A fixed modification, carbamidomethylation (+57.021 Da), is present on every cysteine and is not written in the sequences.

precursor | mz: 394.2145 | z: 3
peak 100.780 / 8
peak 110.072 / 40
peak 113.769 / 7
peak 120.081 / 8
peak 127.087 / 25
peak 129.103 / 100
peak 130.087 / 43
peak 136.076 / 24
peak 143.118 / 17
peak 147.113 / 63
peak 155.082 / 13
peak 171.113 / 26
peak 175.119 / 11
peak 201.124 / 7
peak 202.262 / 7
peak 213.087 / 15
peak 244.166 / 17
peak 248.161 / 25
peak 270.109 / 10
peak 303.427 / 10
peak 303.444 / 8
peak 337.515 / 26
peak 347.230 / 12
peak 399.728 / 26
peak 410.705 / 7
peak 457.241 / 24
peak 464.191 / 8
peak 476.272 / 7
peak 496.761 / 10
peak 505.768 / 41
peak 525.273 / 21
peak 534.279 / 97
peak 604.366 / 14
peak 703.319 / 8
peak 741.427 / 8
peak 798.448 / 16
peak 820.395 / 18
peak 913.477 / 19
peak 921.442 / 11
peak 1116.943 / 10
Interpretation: IGPDGHKEVTK
Certainty: very strong
Chemical formula: C51H85N15O17
Monoisotopic mass: 1179.6248 Da
Cleavages seen: 10 of 10
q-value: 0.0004
Measured neutral mass: 1179.622 Da
Stretches of unproven order: none
Annotation:
peak 100.780 / 8 <?>
peak 110.072 / 40 <immonium H>
peak 113.769 / 7 <?>
peak 120.081 / 8 <?>
peak 127.087 / 25 <internal GP-CO>
peak 129.103 / 100 <y(1)-H2O+>
peak 130.087 / 43 <y(1)-NH3+>
peak 136.076 / 24 <?>
peak 143.118 / 17 <a(2)+>
peak 147.113 / 63 <y(1)+>
peak 155.082 / 13 <internal GP>
peak 171.113 / 26 <b(2)+>
peak 175.119 / 11 <?>
peak 201.124 / 7 <internal VT>
peak 202.262 / 7 <?>
peak 213.087 / 15 <internal PD>
peak 244.166 / 17 <?>
peak 248.161 / 25 <y(2)+>
peak 270.109 / 10 <internal GPD>
peak 303.427 / 10 <?>
peak 303.444 / 8 <?>
peak 337.515 / 26 <y(9)+++>
peak 347.230 / 12 <y(3)+>
peak 399.728 / 26 <y(7)++>
peak 410.705 / 7 <?>
peak 457.241 / 24 <y(8)++>
peak 464.191 / 8 <?>
peak 476.272 / 7 <y(4)+>
peak 496.761 / 10 <y(9)-H2O++>
peak 505.768 / 41 <y(9)++>
peak 525.273 / 21 <y(10)-H2O++>
peak 534.279 / 97 <y(10)++>
peak 604.366 / 14 <y(5)+>
peak 703.319 / 8 <?>
peak 741.427 / 8 <y(6)+>
peak 798.448 / 16 <y(7)+>
peak 820.395 / 18 <?>
peak 913.477 / 19 <y(8)+>
peak 921.442 / 11 <?>
peak 1116.943 / 10 <?>

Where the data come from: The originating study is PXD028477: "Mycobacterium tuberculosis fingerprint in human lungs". Species listed for the study: Homo sapiens and Mycobacterium tuberculosis H37Rv. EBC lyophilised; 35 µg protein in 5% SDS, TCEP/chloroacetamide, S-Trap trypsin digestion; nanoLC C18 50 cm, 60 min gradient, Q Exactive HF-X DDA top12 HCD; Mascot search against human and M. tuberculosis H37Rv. Recorded for this sample: material: exhaled breath condensate; extract: total protein, trypsin digest. The peptides result from digestion with trypsin. Mass spectrometer: Q Exactive HF-X.